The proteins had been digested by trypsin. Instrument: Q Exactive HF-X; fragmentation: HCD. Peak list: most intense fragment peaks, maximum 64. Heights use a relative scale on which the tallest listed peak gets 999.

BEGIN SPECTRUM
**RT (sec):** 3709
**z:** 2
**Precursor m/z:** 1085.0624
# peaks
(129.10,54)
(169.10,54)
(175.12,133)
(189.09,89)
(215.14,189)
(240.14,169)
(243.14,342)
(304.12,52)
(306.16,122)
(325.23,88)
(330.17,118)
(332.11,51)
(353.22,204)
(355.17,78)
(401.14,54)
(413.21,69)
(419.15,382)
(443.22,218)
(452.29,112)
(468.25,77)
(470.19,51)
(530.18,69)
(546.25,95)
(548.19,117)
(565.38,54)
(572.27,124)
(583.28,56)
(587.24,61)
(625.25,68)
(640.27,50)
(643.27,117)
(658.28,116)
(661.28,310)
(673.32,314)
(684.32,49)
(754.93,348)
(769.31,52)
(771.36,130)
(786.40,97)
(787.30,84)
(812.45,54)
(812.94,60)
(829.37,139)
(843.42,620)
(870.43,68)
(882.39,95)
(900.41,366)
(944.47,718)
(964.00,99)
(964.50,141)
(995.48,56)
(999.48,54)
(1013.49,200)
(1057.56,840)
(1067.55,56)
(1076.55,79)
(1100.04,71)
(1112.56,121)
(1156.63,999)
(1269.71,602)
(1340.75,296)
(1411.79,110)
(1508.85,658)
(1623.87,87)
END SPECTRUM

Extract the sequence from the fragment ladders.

The 2+ precursor ion, m/z 1085.0624, has neutral mass 2168.110 Da.

y fragments, read from the C-terminus, starting with one water and one proton (19.018):
y1 175.12: +156.10 = R
y2 306.16: +131.04 = M
y3 443.22: +137.06 = H
y4 572.27: +129.05 = E
y5 673.32: +101.05 = T
y6 786.40: +113.08 = L/I
y7 843.42: +57.02 = G
y8 944.47: +101.05 = T
y9 1057.56: +113.09 = L/I
y10 1156.63: +99.07 = V
y11 1269.71: +113.08 = L/I
y12 1340.75: +71.04 = A
y13 1411.79: +71.04 = A
y14 1508.85: +97.06 = P
y15 1623.87: +115.02 = D
Last y -> MH+ (whole peptide): 545.25 = unidentified residues

b series, read from the N-terminus, beginning at a proton (1.007):
b2 243.14: +242.13 = possibly E + L/I, or K + N (order not shown)
b3 330.17: +87.03 = S
b5 546.25: +216.08 = possibly D + T, or E + S (order not shown)
b6 661.28: +115.03 = D
b8 829.37: +168.09 = possibly A + P (order not shown)
b9 900.41: +71.04 = A
b10 1013.49: +113.08 = L/I
b11 1112.56: +99.07 = V

Together the steps give [242.13]S[216.08]DPAALVLTGLTEHMR, with each open stretch written as its mass. Each L may be isoleucine.

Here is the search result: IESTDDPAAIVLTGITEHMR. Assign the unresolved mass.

IE accounts for the 242.13 gap (calc. 242.127).
TD accounts for the 216.08 gap (calc. 216.075).
The whole peptide comes to 2168.078 Da, against 2168.110 measured.

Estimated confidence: 99%
Annotated peaks: 175.12 -> y1 +R | 306.16 -> y2 +M | 443.22 -> y3 +H | 572.27 -> y4 +E | 673.32 -> y5 +T | 786.40 -> y6 +I | 843.42 -> y7 +G | 944.47 -> y8 +T | 1057.56 -> y9 +L | 1156.63 -> y10 +V | 1269.71 -> y11 +I | 1340.75 -> y12 +A | 1411.79 -> y13 +A | 1508.85 -> y14 +P | 754.93 -> y14(2+) | 1623.87 -> y15 +D | 964.00 -> y18(2+) +STD | 243.14 -> b2 +IE | 330.17 -> b3 +S | 546.25 -> b5 +TD | 661.28 -> b6 +D | 829.37 -> b8 +PA | 900.41 -> b9 +A | 1013.49 -> b10 +I | 1112.56 -> b11 +V | 413.21 -> b4-H2O | 643.27 -> b6-H2O | 882.39 -> b9-H2O | 995.48 -> b10-H2O | 215.14 -> a2 | 1076.55 -> prec-NH3(2+) | 169.10 -> int. PA | 189.09 -> int. ST | 240.14 -> int. PAA | 304.12 -> int. STD | 332.11 -> int. TDD | 353.22 -> int. PAAI | 355.17 -> int. DPAA | 419.15 -> int. STDD | 452.29 -> int. PAAIV | 565.38 -> int. PAAIVL | 964.50 -> y18(2+) 13C